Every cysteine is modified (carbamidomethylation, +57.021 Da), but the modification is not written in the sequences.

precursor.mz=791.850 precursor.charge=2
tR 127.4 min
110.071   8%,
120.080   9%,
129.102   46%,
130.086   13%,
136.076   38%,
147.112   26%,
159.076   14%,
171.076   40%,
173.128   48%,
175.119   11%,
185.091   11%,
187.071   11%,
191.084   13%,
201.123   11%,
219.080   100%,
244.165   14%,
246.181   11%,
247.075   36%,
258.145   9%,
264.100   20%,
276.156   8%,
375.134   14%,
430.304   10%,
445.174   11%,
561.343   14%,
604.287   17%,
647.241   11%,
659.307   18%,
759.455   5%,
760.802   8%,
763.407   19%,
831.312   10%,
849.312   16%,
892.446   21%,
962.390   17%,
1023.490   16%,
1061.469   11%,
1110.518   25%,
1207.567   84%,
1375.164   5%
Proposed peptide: DMQPSMESDMALVK as its M+1 isotope
Estimated confidence: good
Molecular formula: C64H108N16O24S3 | Share of listed intensity explained: 59% | Backbone bonds with an ion: 10 of 13 | Protein match: Microtubule-associated protein 4 (MAP4, P27816) | Residues: 291-304 | Measured neutral mass: 1581.685 Da (M+1 peak) | Stretches of unproven order: D1-M2, S8-D9, A11-L12
Annotated peaks:
110.071   8% <?>,
120.080   9% <?>,
129.102   46% <y_1-H2O>,
130.086   13% <y_1-NH3>,
136.076   38% <?>,
147.112   26% <y_1>,
159.076   14% <?>,
171.076   40% <?>,
173.128   48% <?>,
175.119   11% <?>,
185.091   11% <int. PS>,
187.071   11% <?>,
191.084   13% <?>,
201.123   11% <?>,
219.080   100% <a_2>,
244.165   14% <?>,
246.181   11% <y_2>,
247.075   36% <b_2>,
258.145   9% <?>,
264.100   20% <?>,
276.156   8% <?>,
375.134   14% <b_3>,
430.304   10% <y_4>,
445.174   11% <int. PSME>,
561.343   14% <y_5>,
604.287   17% <y_11(2+)>,
647.241   11% <?>,
659.307   18% <y_12-H2O(2+)>,
759.455   5% <?>,
760.802   8% <?>,
763.407   19% <y_7>,
831.312   10% <?>,
849.312   16% <?>,
892.446   21% <y_8>,
962.390   17% <?>,
1023.490   16% <y_9>,
1061.469   11% <?>,
1110.518   25% <y_10>,
1207.567   84% <y_11>,
1375.164   5% <?>

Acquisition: The sample was prepared from Homo sapiens. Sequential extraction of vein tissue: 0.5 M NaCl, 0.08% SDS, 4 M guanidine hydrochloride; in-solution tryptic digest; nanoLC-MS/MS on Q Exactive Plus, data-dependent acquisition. Conditions of this sample: material: saphenous vein tissue; clinical group: normal saphenous vein; extract: 4 M guanidine hydrochloride extract. Proteolytic enzyme: trypsin. The spectra were recorded with HCD fragmentation.